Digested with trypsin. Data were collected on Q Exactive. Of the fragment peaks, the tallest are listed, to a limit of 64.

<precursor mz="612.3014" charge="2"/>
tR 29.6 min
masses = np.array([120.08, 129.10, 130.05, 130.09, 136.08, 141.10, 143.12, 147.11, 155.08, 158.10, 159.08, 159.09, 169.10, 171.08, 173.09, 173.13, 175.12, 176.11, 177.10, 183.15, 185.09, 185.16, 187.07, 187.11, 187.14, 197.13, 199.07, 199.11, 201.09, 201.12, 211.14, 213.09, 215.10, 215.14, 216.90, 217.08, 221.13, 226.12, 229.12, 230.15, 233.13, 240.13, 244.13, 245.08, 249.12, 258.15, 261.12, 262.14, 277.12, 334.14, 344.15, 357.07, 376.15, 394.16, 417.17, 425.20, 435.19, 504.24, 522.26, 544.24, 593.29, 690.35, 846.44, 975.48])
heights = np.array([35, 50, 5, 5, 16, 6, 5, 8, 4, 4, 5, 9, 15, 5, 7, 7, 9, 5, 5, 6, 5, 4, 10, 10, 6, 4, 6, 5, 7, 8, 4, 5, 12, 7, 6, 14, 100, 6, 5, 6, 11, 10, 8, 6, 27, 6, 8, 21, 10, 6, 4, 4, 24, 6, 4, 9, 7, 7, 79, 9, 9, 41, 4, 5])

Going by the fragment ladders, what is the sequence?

Precursor record: m/z 612.3014 | charge 2+ | neutral mass 1222.588 Da.

y ions in order from the C-terminus, measured from water plus a proton (19.018):
y1 147.11: +128.09 = K
y2 262.14: +115.03 = D
y3 425.20: +163.06 = Y
y4 522.26: +97.06 = P
y5 593.29: +71.03 = A
y6 690.35: +97.06 = P
y(n) 846.44: +156.09 = possibly R, or G + V
y(n) 975.48: +129.04 = E
Remainder from the last y ion to MH+: 248.12 = possibly F + T

Here is the b series, read from the N-terminus and starting from a proton (1.007):
b2 249.12: +248.11 = possibly F + T
b(n) 435.19: +186.07 = possibly W, or A + D, or E + G

Between the cleavages of b 435.19 and y 846.44, by the precursor mass: 57.03 = G
Between the cleavages of b 435.19 and y 690.35, by the precursor mass: 99.06 = V

Reading, N- to C-terminus: {248.11}EGVPAPYDK (unresolved stretches are given as masses).

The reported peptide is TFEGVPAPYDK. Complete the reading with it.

The gap of 248.11 is TF, calculated 248.116.
Its calculated mass is 1222.587 Da, and the precursor gives 1222.588.

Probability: 99%
Ion assignments: 120.08 [imm(F)]; 129.10 [y1-H2O]; 130.09 [y1-NH3]; 136.08 [imm(Y)]; 141.10 [internal-PA-CO]; 147.11 [y1]; 159.08 [internal-EG-CO]; 169.10 [internal-PA]; 187.07 [internal-EG]; 197.13 [internal-VP]; 221.13 [a2]; 233.13 [internal-PY-CO]; 244.13 [y2-H2O]; 249.12 [b2]; 261.12 [internal-PY]; 262.14 [y2]; 277.12 [internal-FE]; 334.14 [internal-FEG]; 376.15 [internal-PYD]; 417.17 [b4-H2O]; 425.20 [y3]; 435.19 [b4]; 504.24 [y4-H2O]; 522.26 [y4]; 544.24 [internal-PAPYD]; 593.29 [y5]; 690.35 [y6]; 846.44 [y8]; 975.48 [y9]